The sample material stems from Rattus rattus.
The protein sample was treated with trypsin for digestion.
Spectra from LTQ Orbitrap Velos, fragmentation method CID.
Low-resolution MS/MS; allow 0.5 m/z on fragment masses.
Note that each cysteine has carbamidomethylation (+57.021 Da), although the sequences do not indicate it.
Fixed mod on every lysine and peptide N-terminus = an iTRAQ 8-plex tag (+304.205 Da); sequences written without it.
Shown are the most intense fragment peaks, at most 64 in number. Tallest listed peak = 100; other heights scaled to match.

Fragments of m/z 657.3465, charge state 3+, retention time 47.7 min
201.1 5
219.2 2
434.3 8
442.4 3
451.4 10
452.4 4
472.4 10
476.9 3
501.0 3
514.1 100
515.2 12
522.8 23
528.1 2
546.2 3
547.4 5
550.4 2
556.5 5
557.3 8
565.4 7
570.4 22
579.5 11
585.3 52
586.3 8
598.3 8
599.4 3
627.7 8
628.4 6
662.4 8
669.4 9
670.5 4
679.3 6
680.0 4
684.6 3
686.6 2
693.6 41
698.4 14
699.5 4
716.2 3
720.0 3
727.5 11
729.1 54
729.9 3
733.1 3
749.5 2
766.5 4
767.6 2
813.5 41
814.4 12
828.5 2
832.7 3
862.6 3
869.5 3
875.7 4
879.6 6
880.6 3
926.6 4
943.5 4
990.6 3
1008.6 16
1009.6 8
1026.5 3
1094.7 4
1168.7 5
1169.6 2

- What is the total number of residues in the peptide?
  Length: 15 residues.

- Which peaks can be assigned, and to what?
  585.3	y5
698.4	y6 +I
813.5	y7 +D
926.6	y8 +I
442.4	b1 +H
557.3	b2 +D
628.4	b3 +A
727.5	b4 +V
828.5	b5 +T
943.5	b6 +D
472.4	b6^2+
522.8	b7^2+ +T
579.5	b8^2+ +I
693.6	b10^2+ +DI
729.1	b11^2+ +A
1026.5	b7-H2O
570.4	b8-H2O^2+
627.7	b9-H2O^2+
586.3	y5 13C
814.4	y7 13C

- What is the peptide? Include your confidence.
  HDAVTDTIDIAPNQR, confident

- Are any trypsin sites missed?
  None present.

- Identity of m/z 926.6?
  At m/z 926.6 the ion is y8, which denotes the last 8 residues (IDIAPNQR), charge 1+.

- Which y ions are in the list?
  y5, y6, y7 and y8.

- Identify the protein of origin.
  Activin receptor type-1B (Acvr1b, P80202, Rattus norvegicus), residues 360 to 374.